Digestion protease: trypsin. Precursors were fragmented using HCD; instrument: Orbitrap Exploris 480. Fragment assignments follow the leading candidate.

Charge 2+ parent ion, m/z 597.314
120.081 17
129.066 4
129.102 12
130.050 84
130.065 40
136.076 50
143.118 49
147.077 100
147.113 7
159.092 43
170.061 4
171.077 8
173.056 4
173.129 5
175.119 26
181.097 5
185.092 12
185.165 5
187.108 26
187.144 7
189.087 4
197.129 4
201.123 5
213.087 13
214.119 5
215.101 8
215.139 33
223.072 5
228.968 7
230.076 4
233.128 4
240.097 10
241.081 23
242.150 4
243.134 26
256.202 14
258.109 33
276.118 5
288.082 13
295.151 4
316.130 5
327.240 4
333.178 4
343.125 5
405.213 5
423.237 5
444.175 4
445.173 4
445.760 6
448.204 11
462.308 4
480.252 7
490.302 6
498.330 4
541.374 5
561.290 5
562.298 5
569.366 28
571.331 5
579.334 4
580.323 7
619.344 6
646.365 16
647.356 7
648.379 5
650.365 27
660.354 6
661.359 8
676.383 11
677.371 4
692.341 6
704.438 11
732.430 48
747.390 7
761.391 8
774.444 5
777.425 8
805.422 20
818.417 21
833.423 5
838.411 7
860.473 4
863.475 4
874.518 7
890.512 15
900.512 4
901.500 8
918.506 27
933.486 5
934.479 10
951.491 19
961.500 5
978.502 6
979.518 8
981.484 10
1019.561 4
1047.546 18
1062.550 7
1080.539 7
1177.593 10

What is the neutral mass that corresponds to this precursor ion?
Computed: 1192.613 Da. Method: (m/z − 1.00728) × 2.

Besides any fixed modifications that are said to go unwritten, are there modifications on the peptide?
Yes, the following: methylation on K4.

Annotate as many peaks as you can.
147.08	y1 +Q
276.12	y2 +E
838.41	y6
951.49	y7 +L
1080.54	y8 +E
243.13	b2 +IE
498.33	b4 +LK(+14.02)
569.37	b5 +A
732.43	b6 +Y
918.51	b7 +W
1047.55	b8 +E
129.07	y1-H2O
130.05	y1-NH3
258.11	y2-H2O
445.17	y3-NH3
933.49	y7-H2O
215.14	a2
541.37	a5
704.44	a6
890.51	a7
1019.56	a8
256.20	int LK(+14.02)
316.13	int WE
327.24	int LK(+14.02)A
490.30	int LK(+14.02)AY
136.08	immonium Y
159.09	immonium W

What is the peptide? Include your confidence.
IELK(+14.02)AYWEQ - probable

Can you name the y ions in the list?
y1, y2, y6, y7 and y8.

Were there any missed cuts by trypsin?
No, none.

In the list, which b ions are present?
b2, b4, b5, b6, b7 and b8.